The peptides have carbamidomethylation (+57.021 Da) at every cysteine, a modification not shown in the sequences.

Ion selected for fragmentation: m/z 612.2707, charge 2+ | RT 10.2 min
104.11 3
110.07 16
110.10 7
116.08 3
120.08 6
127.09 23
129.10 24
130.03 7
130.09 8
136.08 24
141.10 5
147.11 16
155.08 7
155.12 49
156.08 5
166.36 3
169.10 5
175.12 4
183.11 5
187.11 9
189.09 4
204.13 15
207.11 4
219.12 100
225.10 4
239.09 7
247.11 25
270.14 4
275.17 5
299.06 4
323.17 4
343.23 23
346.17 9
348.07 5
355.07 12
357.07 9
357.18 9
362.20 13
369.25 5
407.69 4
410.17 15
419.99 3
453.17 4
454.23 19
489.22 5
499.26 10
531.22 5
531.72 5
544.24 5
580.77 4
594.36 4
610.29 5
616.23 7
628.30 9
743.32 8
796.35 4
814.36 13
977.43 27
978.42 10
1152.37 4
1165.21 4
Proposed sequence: M[+15.9949]VYADEHSAGK, firm
Modifications: oxidation on M1
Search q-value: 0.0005
Order taken from the database: M1-V2
What each peak is:
H immonium	110.07
y1-H2O	129.10
y1-NH3	130.09
Y immonium	136.08
y1	147.11
b2-CH4SO	183.11
y2-NH3	187.11
y2	204.13
a2	219.12
internal HS	225.10
b2	247.11
y3	275.17
b3-CH4SO	346.17
y4	362.20
y8++	407.69
b3	410.17
internal ADEH	453.17
y9++	489.22
y5	499.26
y6-H2O	610.29
y6	628.30
y7	743.32
y8-H2O	796.35
y8	814.36
y9	977.43

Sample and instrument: Proteolytic enzyme: trypsin. These are HCD spectra acquired on Q Exactive.